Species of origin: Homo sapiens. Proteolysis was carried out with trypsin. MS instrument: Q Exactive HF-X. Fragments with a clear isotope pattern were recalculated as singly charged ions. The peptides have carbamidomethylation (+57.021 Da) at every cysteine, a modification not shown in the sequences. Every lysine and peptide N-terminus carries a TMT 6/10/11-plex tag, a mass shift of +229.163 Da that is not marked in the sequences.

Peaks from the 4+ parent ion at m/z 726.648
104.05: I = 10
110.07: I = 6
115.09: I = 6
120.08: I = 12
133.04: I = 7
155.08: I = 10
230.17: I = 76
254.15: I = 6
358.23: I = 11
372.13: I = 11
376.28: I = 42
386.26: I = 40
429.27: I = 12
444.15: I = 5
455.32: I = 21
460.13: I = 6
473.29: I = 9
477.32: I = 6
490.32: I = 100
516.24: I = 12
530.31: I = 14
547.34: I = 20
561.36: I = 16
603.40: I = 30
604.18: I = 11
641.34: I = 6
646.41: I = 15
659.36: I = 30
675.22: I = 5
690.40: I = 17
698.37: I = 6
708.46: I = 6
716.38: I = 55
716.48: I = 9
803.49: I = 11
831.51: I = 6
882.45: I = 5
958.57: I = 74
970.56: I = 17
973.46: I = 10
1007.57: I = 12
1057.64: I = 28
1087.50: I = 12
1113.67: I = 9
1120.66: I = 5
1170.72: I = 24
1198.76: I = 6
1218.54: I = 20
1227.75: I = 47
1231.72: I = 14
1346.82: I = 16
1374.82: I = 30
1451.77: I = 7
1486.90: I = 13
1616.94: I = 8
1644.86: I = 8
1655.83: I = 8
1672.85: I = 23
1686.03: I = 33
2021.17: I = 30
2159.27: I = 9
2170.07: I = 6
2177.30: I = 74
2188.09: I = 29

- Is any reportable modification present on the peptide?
  Modifications to report: none.

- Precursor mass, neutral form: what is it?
  M = (m/z − 1.00728) × 4 = 2902.563 Da.

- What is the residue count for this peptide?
  20 amino acid residues.

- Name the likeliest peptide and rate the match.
  QATEGPCNMPKPGVFDLINK
Reliability: near certain

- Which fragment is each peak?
  M immonium (104.05), F immonium (120.08), C(cam) immonium (133.04), internal GP (155.08), cleaved tag (230.17), internal PGV (254.15), b_1 (358.23), internal PCN (372.13), y_1 (376.28), b_2 (429.27), internal EGPC (444.15), internal PK (455.32), y_2-NH3 (473.29), y_2 (490.32), internal PGVFD (516.24), b_3 (530.31), y_3 (603.40), b_4-H2O (641.34), b_4 (659.36), b_5-H2O (698.37), internal PKPGV (708.46), b_5 (716.38), y_4 (716.48), y_5 (831.51), b_7 (973.46), b_8 (1087.50), b_9 (1218.54), y_9 (1231.72), a_11 (1644.86), b_11-NH3 (1655.83), b_11 (1672.85), y_11 (1686.03), b_16-H2O (2170.07), b_16 (2188.09)

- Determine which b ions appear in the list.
  b1, b2, b3, b4, b5, b7, b8, b9, b11 and b16.

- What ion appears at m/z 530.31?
  At m/z 530.31: b_3, corresponding to the first 3 residues (QAT), charge 1+.

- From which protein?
  Enoyl-CoA delta isomerase 2 (ECI2, O75521), residues 71 to 90.

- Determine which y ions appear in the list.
  y1, y2, y3, y4, y5, y9 and y11.